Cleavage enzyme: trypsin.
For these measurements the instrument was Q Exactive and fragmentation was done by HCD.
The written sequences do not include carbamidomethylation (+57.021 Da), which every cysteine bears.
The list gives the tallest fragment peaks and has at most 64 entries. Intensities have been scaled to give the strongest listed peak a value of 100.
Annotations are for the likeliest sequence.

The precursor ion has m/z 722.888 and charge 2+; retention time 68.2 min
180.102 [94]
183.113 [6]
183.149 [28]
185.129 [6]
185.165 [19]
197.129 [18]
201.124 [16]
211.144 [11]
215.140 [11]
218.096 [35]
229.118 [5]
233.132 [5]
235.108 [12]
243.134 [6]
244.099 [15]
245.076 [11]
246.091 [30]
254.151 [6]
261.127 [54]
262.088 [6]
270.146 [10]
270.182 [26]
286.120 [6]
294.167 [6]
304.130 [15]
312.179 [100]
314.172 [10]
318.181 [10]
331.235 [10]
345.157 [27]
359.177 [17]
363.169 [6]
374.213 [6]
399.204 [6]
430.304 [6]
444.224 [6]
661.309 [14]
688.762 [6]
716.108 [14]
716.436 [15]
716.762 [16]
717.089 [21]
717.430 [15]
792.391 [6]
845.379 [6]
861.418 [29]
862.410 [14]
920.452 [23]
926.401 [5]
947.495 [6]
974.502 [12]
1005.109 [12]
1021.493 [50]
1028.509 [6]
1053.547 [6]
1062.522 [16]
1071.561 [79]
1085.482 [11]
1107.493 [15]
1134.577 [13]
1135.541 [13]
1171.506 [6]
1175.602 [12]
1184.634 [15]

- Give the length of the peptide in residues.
  A total of 12 residues.

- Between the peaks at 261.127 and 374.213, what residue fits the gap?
  A difference of 113.086 is observed; it matches leucine or isoleucine (L/I), residue mass 113.084.

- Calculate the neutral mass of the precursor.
  Multiplying (m/z − 1.00728) by 2 gives a neutral mass of 1443.761 Da.

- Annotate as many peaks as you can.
  312.179 [y2 +HR]; 661.309 [y5 +SFD]; 861.418 [y7 +SL]; 974.502 [y8 +I]; 1071.561 [y9 +P]; 1184.634 [y10 +L]; 261.127 [b2 +LM[+15.9949]]; 374.213 [b3 +L]; 294.167 [y2-H2O]; 1053.547 [y9-H2O]; 197.129 [b2-CH4SO]; 233.132 [a2]

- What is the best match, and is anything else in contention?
  LM[+15.9949]LPISLSFDHR
Match confidence: 99%
Other contenders: none found